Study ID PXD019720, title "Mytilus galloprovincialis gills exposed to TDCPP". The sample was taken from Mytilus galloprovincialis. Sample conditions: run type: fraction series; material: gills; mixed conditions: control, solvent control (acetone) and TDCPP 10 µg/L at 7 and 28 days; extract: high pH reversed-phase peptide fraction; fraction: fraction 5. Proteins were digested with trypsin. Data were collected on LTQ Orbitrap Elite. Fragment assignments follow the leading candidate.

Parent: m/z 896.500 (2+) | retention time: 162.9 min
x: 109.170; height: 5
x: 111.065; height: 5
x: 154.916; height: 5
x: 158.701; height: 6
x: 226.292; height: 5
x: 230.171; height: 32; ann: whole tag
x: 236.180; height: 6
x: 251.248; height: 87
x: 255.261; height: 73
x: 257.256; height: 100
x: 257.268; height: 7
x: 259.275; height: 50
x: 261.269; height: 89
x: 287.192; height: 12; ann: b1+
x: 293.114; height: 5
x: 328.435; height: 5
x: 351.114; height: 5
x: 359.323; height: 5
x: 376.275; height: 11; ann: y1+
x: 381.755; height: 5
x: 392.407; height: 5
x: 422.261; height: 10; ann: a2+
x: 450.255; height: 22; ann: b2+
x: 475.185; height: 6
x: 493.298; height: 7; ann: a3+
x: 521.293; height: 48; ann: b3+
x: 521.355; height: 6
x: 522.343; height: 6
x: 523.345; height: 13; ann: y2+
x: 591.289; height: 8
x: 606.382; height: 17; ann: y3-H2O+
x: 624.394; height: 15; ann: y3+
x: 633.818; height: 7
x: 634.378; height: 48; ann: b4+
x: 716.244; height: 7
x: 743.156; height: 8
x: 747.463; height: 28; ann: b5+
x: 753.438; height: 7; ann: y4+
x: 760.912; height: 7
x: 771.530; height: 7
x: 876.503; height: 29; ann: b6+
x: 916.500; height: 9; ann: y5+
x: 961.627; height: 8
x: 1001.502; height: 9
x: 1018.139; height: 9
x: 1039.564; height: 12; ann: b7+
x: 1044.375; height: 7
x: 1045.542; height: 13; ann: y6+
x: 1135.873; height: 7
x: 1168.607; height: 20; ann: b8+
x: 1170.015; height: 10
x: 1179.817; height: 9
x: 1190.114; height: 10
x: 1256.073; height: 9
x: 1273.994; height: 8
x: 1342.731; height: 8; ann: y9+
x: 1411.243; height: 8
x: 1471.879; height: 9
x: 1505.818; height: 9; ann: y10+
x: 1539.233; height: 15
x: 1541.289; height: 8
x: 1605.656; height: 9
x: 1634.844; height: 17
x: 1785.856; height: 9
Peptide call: [TMT6plex]-GYALIEYETFK[TMT6plex], firm
Modified residues: a TMT 6/10/11-plex tag on the N-terminus and a TMT 6/10/11-plex tag on K11
Molecular formula: C80[13C]8H132N14[15N]2O23
Calculated monoisotopic mass: 1790.9860 Da
Matched intensity: 35%
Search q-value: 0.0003
Organism: Mytilus galloprovincialis
Neutral mass: 1790.985 Da